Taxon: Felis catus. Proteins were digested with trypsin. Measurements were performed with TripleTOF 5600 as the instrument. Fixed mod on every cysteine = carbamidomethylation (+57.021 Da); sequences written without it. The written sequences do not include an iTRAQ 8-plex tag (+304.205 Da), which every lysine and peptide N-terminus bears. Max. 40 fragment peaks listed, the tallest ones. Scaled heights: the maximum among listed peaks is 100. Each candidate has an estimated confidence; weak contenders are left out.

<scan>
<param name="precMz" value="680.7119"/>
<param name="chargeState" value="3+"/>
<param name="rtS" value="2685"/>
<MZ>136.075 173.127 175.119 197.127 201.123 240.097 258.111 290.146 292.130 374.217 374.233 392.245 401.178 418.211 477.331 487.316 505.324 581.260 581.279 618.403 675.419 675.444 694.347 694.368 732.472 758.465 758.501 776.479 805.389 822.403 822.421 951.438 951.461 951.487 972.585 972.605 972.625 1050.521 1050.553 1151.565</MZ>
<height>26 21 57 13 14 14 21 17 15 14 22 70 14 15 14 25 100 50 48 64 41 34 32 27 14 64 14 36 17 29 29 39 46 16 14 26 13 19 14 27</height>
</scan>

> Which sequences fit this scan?
SILGTLTVEQIYQDR (99%)

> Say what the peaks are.
y1 at 175.119, y2 at 290.146, y3 at 418.211, y4 at 581.260, y5 at 694.347, y6 at 822.403, y7 at 951.461, y8 at 1050.521, y9 at 1151.565, b1 at 392.245, b2 at 505.324, b3 at 618.403, b4 at 675.444, b5 at 776.479, y3-NH3 at 401.178, y6-NH3 at 805.389, b2-H2O at 487.316, b5-H2O at 758.465, b7-H2O at 972.605, a2 at 477.331, int. TV-CO at 173.127, int. TV at 201.123, int. YQ at 292.130, imm. Y at 136.075